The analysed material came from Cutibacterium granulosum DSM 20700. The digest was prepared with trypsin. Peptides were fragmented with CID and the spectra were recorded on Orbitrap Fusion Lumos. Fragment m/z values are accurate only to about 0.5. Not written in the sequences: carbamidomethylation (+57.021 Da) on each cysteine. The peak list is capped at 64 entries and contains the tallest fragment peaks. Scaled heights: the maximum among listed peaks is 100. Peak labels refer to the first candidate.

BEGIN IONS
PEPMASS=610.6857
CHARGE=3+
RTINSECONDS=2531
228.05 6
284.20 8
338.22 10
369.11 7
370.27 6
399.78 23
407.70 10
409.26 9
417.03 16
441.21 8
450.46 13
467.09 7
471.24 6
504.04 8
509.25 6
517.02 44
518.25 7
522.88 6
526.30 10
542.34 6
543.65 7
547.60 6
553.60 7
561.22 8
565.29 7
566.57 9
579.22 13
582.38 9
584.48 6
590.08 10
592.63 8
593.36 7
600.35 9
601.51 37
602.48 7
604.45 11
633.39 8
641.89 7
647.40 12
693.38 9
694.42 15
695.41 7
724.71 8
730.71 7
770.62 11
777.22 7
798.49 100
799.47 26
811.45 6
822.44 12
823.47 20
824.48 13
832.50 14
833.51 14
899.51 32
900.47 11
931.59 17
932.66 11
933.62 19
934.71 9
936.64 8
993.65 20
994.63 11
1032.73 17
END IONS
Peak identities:
y6: 600.35
y8: 798.49
y8(2+): 399.78
y9: 899.51
y9(2+): 450.46
b5: 561.22
b8: 832.50
b8(2+): 417.03
b9: 931.59
b10: 1032.73
b10(2+): 517.02
b11(2+): 565.29
y6-H2O: 582.38
y11-H2O(2+): 526.30
y8 iso1: 799.47
y9 iso1: 900.47
b9 iso1: 932.66
Assignment: AKYVVVTAVTPTPLGEGK
Probability correct: 0.90
Chemical formula: C84H140N20O25
Calculated mass: 1829.0299 Da
Precursor mass error: +3.0 ppm
Share of listed intensity explained: 44%
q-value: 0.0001
Organism: Cutibacterium granulosum
Order taken from the database: A1-V5, V6-A8, P13-K18